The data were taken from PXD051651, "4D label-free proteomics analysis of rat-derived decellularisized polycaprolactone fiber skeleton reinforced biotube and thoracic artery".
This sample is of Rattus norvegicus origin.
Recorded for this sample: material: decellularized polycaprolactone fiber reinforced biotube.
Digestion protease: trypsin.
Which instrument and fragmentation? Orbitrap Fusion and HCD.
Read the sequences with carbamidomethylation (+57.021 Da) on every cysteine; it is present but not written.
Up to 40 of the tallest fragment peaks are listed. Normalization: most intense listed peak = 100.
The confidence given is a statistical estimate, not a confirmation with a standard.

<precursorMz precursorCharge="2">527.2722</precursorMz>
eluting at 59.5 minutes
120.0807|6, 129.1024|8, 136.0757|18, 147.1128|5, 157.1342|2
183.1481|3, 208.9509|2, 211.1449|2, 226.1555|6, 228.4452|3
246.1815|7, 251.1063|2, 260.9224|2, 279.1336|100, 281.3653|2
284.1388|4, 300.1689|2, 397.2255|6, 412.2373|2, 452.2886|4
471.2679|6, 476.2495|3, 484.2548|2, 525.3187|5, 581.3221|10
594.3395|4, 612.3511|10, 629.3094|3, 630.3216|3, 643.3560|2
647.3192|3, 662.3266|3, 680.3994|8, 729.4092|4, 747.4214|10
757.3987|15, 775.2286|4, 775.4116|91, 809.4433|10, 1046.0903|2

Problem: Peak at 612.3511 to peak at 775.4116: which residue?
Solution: The step is 163.0605; tyrosine (Y) has residue mass 163.0633 and matches it.

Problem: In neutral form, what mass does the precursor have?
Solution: The neutral mass is 1052.530 Da, from (m/z − 1.00728) × 2.

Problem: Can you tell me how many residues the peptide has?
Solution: Its length is 8 residues.

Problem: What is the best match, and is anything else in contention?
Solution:
- KPWLSYPY [near certain]

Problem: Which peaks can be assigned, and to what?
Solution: 136.08 = imm. Y, 226.16 = b2, 279.13 = y2, 284.14 = internal PW, 300.17 = internal WL, 397.23 = internal PWL, 412.24 = b3, 484.25 = internal PWLS, 525.32 = b4, 594.34 = b5-H2O, 612.35 = b5, 647.32 = internal PWLSY, 747.42 = a6, 757.40 = b6-H2O, 775.41 = b6

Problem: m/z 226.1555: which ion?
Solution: The peak at m/z 226.1555 is b2: the first 2 residues (KP), charge 1+.

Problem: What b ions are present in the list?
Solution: b2, b3, b4, b5 and b6.